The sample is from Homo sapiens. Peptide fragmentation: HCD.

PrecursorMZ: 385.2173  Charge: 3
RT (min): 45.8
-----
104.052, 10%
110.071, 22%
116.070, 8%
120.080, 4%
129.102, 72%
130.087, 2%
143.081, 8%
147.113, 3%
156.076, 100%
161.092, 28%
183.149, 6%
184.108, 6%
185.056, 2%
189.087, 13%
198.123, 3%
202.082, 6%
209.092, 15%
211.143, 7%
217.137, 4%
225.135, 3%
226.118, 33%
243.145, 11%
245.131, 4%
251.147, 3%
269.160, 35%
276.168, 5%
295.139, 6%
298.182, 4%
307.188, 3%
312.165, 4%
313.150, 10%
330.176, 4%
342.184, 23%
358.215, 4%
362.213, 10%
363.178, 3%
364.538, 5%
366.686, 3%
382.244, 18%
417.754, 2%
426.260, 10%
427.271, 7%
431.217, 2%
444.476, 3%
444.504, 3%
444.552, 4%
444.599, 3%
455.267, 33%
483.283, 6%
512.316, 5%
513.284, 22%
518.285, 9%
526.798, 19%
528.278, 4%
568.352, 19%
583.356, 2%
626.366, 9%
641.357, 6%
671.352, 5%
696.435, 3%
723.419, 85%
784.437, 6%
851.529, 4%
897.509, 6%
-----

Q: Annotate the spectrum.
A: {"156.08": "y1 +H", "269.16": "y2 +I", "382.24": "y3 +I", "513.28": "y4 +M", "626.37": "y5 +L", "723.42": "y6 +P", "362.21": "y6(2+)", "426.26": "y7(2+) +K", "483.28": "y8(2+) +N", "526.80": "y9(2+) +S", "189.09": "b2 +TS", "528.28": "b5 +NKP", "641.36": "b6 +L", "251.15": "y2-H2O", "518.29": "y9-NH3(2+)", "161.09": "a2", "183.15": "int PL-CO", "202.08": "int SN", "211.14": "int PL", "217.14": "int LM-CO", "243.15": "int NK", "245.13": "int LM", "312.17": "int SNK-H2O", "330.18": "int SNK", "342.18": "int PLM", "358.22": "int LMI", "455.27": "int PLMI", "568.35": "int PLMII", "104.05": "Imm-M", "110.07": "Imm-H"}

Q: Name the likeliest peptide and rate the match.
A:
- TSNKPLMIIH, 99%

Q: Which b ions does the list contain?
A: b2, b5 and b6.

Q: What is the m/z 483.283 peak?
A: m/z 483.283 is assigned as y8(2+), that is, the last 8 residues (NKPLMIIH), charge 2+.

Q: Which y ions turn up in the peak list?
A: y1, y2, y3, y4, y5, y6, y7, y8 and y9.

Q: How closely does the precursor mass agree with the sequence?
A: The calculated value is m/z 385.2181, and the resulting error is -2.1 ppm.